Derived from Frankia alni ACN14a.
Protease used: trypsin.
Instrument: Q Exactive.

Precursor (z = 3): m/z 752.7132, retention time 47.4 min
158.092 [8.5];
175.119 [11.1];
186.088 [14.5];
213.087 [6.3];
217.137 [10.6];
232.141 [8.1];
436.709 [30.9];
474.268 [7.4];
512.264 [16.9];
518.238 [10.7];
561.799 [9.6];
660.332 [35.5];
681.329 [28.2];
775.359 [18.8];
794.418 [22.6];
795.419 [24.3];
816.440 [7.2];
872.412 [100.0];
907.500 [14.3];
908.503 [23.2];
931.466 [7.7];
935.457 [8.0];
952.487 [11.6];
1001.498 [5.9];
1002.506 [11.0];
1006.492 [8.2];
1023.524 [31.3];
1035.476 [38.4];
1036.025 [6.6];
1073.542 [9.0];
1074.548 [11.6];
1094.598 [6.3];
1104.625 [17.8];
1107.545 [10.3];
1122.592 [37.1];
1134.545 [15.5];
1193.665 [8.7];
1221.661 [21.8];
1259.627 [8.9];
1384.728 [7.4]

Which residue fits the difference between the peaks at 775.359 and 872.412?
Gap of 97.053 observed, consistent with residue mass 97.053 for proline (P).

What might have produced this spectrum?
NADLGRLPDAVVYPDGEEAVR (secure)

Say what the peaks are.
[(175.119, "y1"), (474.268, "y4"), (660.332, "y6"), (775.359, "y7"), (872.412, "y8"), (436.709, "y8^2+"), (1035.476, "y9"), (518.238, "y9^2+"), (1134.545, "y10"), (1036.025, "y19^2+"), (186.088, "b2"), (952.487, "b9"), (1023.524, "b10"), (512.264, "b10^2+"), (1122.592, "b11"), (561.799, "b11^2+"), (1221.661, "b12"), (1384.728, "b13"), (935.457, "b9-17"), (1006.492, "b10-17"), (158.092, "a2"), (1094.598, "a11"), (1193.665, "a12"), (213.087, "int PD")]

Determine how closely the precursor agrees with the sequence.
The calculated m/z comes out at 752.7134, for an error of -0.2 ppm.

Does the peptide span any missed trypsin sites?
Total missed: 1 (after R6).

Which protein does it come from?
FAD-binding PCMH-type domain-containing protein (FRAAL2801, Q0RM07), residues 114 to 134.

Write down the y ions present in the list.
y1, y4, y6, y7, y8, y9, y10 and y19.